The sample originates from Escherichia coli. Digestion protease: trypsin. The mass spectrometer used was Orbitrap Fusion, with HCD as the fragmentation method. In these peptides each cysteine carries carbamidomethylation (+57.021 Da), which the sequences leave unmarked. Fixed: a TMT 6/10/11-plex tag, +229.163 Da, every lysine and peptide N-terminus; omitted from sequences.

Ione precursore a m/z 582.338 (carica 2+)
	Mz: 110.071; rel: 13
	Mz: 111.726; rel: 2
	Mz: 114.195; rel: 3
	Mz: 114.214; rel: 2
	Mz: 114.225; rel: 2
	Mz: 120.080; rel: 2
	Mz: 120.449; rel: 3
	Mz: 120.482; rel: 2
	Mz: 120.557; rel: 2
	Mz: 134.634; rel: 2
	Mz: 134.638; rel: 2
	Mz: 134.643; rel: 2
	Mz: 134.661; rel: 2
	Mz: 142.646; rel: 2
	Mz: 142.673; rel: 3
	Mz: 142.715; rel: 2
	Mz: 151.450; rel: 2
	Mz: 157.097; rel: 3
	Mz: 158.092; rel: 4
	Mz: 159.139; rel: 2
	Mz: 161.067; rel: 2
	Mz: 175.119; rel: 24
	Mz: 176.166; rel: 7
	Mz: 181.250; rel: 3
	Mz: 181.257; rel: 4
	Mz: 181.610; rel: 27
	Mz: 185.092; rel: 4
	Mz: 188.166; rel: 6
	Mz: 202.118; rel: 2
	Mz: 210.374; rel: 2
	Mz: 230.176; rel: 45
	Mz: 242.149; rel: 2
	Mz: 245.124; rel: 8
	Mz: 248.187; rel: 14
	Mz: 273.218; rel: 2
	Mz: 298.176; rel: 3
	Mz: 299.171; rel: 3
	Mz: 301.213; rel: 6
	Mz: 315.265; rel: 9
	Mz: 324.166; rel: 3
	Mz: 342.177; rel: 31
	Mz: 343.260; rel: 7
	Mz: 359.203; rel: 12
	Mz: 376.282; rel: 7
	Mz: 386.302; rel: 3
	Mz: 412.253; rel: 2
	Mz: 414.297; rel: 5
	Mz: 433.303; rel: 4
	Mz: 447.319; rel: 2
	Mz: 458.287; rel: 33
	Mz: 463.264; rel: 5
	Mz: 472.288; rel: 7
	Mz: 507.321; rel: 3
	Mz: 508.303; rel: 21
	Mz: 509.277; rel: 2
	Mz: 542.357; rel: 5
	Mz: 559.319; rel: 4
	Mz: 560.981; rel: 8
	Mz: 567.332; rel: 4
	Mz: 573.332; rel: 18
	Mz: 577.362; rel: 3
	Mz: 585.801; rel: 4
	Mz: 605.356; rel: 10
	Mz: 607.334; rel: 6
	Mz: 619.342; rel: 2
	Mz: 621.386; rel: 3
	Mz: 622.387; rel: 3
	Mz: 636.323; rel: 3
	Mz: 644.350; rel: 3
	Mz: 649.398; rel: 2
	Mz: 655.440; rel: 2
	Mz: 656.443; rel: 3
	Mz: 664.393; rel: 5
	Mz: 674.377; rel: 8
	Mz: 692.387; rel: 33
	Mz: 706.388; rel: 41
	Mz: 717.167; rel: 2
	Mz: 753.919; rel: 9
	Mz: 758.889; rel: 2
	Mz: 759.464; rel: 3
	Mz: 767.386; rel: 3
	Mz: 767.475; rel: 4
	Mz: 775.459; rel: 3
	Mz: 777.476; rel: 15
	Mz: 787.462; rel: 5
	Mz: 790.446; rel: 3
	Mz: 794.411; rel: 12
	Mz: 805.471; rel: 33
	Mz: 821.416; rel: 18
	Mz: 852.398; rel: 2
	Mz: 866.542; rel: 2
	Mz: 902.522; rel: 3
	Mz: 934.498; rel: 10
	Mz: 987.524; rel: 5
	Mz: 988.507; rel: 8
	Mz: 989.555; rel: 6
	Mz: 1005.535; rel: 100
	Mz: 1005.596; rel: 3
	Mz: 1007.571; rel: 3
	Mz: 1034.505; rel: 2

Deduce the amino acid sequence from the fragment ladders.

The precursor is at m/z 582.338, its charge is 2+, and its neutral mass is 1162.661 Da.

y series, C-terminal end first, starting from the mass of water plus a proton (19.018):
y1 175.119: +156.101 = R
y3 359.203: +184.084 = a gap (could be P + S, in either order)
y4 472.288: +113.085 = L/I
y5 559.319: +87.031 = S
y6 706.388: +147.069 = F
y7 821.416: +115.028 = D
Beyond the last y ion, up to the whole peptide (MH+): 342.25 = L/I with the terminal +229.16

Start at 1.007 (a proton) and follow the b series from the N-terminus:
b1 343.260: +342.253 = L/I with the terminal +229.16
b2 458.287: +115.027 = D
b3 605.356: +147.069 = F
b4 692.387: +87.031 = S
b5 805.471: +113.084 = L/I
b6 902.522: +97.051 = P
b7 989.555: +87.033 = S
(MH+ - H2O) less the final b ion: 156.10 = R

The peptide that matches is LDFSLPSR, with a calculated mass of 1162.655 Da. Caveat: nothing in these steps tells L from I.

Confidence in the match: firm
Assignments: y6 = 706.39; b2 = 458.29; b4 = 692.39; b5 = 805.47; y3-NH3 = 342.18; y1 = 175.12; y7 = 821.42; precursor-H2O^2+ = 573.33; a5 = 777.48; y3 = 359.20; b3 = 605.36; a1 = 315.27; b4-H2O = 674.38; y2-NH3 = 245.12; b1 = 343.26; y4 = 472.29; b7 = 989.56; b5-H2O = 787.46; a4 = 664.39; y5 = 559.32; y1-NH3 = 158.09; a3 = 577.36; b6 = 902.52; SLP internal = 298.18; imm(F) = 120.08